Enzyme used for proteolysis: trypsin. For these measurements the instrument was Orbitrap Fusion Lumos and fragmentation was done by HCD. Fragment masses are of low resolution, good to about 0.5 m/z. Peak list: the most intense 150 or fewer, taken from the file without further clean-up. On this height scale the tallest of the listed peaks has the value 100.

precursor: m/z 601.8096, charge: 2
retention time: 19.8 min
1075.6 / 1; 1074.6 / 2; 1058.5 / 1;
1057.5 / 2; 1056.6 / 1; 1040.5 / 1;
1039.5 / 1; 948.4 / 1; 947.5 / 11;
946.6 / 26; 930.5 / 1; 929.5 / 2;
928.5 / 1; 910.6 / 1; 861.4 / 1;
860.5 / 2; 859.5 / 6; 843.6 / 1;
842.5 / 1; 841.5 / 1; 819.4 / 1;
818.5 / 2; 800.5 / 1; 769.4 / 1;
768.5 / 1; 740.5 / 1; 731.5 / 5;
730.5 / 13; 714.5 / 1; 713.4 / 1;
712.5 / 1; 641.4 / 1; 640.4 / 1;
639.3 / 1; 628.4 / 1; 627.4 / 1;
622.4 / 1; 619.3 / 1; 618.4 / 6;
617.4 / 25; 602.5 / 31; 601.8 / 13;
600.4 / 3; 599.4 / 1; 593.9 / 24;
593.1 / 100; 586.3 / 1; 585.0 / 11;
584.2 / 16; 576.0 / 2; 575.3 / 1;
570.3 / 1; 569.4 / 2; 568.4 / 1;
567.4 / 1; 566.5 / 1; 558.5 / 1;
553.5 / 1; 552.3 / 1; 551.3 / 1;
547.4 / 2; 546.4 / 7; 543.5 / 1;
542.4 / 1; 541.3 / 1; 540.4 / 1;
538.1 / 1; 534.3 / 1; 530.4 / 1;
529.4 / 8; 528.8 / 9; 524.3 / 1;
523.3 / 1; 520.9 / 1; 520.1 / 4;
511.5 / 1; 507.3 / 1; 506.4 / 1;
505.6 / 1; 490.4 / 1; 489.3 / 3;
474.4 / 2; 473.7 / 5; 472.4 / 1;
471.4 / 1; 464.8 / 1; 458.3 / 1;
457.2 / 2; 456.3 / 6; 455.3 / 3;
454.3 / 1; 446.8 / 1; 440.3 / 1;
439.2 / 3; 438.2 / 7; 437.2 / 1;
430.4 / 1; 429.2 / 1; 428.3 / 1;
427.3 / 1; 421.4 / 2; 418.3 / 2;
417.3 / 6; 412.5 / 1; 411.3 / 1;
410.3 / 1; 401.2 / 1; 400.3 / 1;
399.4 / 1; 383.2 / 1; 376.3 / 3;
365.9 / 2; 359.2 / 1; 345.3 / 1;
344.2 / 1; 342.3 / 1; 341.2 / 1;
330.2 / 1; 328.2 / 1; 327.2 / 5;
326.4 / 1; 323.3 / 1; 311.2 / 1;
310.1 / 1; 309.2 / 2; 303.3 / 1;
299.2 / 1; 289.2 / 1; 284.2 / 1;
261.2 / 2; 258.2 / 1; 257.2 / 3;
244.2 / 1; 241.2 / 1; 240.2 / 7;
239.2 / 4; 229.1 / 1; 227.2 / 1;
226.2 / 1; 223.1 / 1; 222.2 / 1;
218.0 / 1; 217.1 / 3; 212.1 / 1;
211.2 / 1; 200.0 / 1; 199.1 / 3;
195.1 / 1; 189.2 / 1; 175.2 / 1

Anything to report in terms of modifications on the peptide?
Nope.

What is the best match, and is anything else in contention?
* QQSEIAENRK - firm

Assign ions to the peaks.
- 417.3: y3
- 546.4: y4
- 617.4: y5
- 309.2: y5 2+
- 730.5: y6
- 859.5: y7
- 946.6: y8
- 257.2: b2
- 239.2: b2-H2O
- 240.2: b2-NH3
- 327.2: b3-NH3
- 455.3: b4-H2O
- 456.3: b4-NH3
- 569.4: b5-NH3
- 528.8: b9 2+ or y9-H2O 2+
- 593.1: parent-H2O 2+
- 418.3: y3 M+1
- 457.2: b4-NH3 M+1
- 547.4: y4 M+1
- 570.3: b5-NH3 M+1
- 618.4: y5 M+1
- 731.5: y6 M+1
- 860.5: y7 M+1
- 947.5: y8 M+1

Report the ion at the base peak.
The m/z 593.1 peak is parent-H2O 2+, meaning the whole peptide after loss of water.

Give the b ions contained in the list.
b2.

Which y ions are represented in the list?
y3, y4, y5, y6, y7 and y8.

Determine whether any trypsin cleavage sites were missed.
Uncut after R9; total 1.